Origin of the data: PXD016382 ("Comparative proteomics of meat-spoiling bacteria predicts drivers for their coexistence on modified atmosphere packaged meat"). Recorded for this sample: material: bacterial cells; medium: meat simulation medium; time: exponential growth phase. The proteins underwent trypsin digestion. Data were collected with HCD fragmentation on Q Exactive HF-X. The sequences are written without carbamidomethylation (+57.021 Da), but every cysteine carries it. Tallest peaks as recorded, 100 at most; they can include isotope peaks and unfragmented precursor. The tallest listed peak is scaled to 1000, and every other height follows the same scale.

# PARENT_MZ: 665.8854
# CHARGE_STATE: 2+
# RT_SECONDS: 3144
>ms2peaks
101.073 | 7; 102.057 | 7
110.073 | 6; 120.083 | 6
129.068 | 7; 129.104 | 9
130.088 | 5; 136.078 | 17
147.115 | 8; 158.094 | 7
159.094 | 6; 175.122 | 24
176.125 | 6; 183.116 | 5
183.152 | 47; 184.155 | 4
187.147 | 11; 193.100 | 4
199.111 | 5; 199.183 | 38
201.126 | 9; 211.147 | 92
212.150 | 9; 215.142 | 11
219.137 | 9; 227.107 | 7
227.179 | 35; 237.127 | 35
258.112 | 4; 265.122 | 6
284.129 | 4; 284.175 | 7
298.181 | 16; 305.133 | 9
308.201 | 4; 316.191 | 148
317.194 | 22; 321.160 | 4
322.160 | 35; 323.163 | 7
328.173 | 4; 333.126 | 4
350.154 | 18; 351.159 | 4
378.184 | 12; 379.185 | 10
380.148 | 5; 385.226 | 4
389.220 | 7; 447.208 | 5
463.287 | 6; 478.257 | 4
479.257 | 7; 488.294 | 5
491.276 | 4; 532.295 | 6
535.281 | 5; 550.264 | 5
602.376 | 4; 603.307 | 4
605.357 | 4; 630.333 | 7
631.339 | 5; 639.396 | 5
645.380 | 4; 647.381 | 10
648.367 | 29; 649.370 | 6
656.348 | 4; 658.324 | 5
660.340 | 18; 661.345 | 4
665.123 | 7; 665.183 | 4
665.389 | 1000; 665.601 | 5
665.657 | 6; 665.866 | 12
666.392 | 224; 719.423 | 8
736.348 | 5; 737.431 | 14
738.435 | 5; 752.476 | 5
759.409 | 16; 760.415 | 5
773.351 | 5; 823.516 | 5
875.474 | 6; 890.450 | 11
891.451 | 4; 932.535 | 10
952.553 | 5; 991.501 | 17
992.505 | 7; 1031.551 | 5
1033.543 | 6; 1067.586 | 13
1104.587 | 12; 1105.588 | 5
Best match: LIITMVGDVNAGK
Conf.: 99%
Mods: none; Theoretical neutral mass: 1329.7326 Da; Mass error: +17.7 ppm; Matched intensity: 10%; Bond coverage: 8 of 12; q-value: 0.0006; Precursor neutral mass: 1329.756 Da
Assigned peaks:
129.104 y(1)-H2O
130.088 y(1)-NH3
147.115 y(1)
199.183 a(2)
227.179 b(2)
322.160 y(7)-NH3 2+
389.220 y(4)
488.294 y(5)
660.340 y(7)
661.345 y(7) 13C
759.409 y(8)
760.415 y(8) 13C
890.450 y(9)
891.451 y(9) 13C
991.501 y(10)
992.505 y(10) 13C
1104.587 y(11)
1105.588 y(11) 13C